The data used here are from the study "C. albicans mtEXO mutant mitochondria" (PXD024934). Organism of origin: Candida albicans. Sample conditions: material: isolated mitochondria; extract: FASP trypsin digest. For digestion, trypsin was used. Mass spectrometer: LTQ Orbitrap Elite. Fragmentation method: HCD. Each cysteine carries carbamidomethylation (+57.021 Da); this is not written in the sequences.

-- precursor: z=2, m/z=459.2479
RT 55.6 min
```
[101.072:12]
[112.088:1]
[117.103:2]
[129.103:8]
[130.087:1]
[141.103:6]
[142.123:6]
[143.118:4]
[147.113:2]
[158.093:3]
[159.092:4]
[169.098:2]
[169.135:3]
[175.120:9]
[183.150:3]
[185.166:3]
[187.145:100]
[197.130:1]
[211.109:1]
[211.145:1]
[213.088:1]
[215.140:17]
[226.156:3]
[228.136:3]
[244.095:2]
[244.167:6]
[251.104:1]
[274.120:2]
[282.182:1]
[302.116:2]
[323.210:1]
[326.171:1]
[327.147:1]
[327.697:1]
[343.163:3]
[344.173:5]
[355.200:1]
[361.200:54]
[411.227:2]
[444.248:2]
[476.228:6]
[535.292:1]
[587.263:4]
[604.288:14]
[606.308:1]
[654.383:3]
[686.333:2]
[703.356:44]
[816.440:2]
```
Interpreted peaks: 187.15 a2, 361.20 y2, 703.36 y5, 215.14 b2, 604.29 y4, 101.07 Imm-Q, 175.12 y1, 476.23 y3, 344.17 y2-NH3, 159.09 Imm-W, 587.26 y4-NH3, 343.16 internal-VQD, 228.14 internal-VQ, 158.09 y1-NH3, 302.12 internal-DW, 816.44 y6, 244.10 internal-QD, 686.33 y5-NH3, 274.12 internal-DW-CO, 197.13 b2-H2O, 112.09 Imm-R-NH3
Potential peptides:
1. TIVQDWR (0.99)
Formula: C41H64N12O12
Theoretical neutral mass: 916.4767 Da
Error: +5.0 ppm
Intensity explained: 80%
Bond coverage: 6 of 6
Order not shown by the fragments: none